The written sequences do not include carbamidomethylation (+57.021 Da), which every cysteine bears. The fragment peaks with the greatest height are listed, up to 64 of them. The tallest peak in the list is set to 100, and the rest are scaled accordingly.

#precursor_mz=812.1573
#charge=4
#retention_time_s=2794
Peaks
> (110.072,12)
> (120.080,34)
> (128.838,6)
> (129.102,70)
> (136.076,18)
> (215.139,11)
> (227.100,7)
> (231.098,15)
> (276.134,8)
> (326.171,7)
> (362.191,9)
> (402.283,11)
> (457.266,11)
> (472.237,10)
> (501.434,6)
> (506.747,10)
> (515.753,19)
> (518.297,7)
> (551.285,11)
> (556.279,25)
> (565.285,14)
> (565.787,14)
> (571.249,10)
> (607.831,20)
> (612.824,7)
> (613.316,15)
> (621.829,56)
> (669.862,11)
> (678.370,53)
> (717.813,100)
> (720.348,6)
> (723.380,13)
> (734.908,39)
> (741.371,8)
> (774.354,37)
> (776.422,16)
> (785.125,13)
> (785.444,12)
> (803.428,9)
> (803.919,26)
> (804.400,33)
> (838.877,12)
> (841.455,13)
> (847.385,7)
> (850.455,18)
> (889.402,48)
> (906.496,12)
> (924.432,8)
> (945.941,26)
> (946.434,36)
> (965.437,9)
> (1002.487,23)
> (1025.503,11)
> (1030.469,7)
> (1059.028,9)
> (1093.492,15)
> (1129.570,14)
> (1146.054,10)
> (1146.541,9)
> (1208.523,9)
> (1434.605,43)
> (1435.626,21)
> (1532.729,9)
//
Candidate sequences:
* KEQSLHYGSVLLITELPEDGCTEEDVRK (confidence 0.90)
Modified residues: only the fixed ones | Error: +2.4 ppm | Intensity explained: 70% | Cleavages seen: 13 of 27 | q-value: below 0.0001 | Species: Homo sapiens | Measured neutral mass: 3244.600 Da | Order not fixed by the main ion series: K1-H6, Y7-G8, P17-E18, G20-D25, V26-K28
Labelled peaks: 110.072 Imm-H, 129.102 y1-H2O, 136.076 Imm-Y, 215.139 int. IT, 231.098 int. TE, 362.191 b6²⁺, 402.283 y3, 457.266 int. LITE, 472.237 b8²⁺, 506.747 b9-H2O²⁺, 515.753 b9²⁺, 556.279 b10-H2O²⁺, 565.285 b10²⁺, 565.787 b10²⁺+i, 612.824 b11-H2O²⁺, 613.316 b11-NH3²⁺, 621.829 b11²⁺, 669.862 b12-NH3²⁺, 678.370 b12²⁺, 717.813 y12²⁺, 723.380 b6, 734.908 b13²⁺, 774.354 y13²⁺, 776.422 b14-H2O²⁺, 785.444 b14²⁺, 838.877 y14²⁺, 841.455 b15-NH3²⁺, 889.402 y15²⁺, 906.496 b16²⁺, 945.941 y16²⁺, 1002.487 y17²⁺, 1059.028 y18²⁺, 1093.492 y9, 1129.570 b10, 1208.523 y10, 1434.605 y12

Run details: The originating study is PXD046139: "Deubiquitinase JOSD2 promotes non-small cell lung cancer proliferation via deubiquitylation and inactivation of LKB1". The biological material was derived from Homo sapiens. Experimental condition: material: cell lysate affinity pull-down. Digestion of the proteins employed trypsin. Spectra from Q Exactive Plus, fragmentation method HCD.